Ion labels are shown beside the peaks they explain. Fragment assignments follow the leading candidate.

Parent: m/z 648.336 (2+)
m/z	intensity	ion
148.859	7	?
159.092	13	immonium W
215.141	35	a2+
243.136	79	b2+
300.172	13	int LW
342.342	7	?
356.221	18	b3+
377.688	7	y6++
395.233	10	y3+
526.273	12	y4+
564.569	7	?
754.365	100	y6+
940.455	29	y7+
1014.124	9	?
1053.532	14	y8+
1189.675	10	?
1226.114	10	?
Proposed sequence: IELWPMMTFK, confident, 99%
Mods: none; Chemical formula: C62H94N12O14S2; Neutral mass: 1294.657 Da; Order taken from the database: I1-E2, P5-M6, T8-K10

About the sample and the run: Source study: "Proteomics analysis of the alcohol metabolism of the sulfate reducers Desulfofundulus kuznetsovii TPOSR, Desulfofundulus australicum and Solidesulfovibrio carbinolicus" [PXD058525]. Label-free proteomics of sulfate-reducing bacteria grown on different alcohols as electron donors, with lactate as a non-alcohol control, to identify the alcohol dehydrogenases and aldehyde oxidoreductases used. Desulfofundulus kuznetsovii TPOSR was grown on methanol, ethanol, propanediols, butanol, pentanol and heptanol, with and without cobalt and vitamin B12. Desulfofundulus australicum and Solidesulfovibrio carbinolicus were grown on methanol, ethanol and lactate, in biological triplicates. Recorded for this sample: material: cells; genotype: wild type; treatment: electron donor: ethanol; dose: 20 mM; medium: sulfate basal medium with cobalt and vitamin B12; time: mid-exponential phase. The protease used was trypsin. The instrument was Orbitrap Exploris 480, and the fragmentation method was HCD.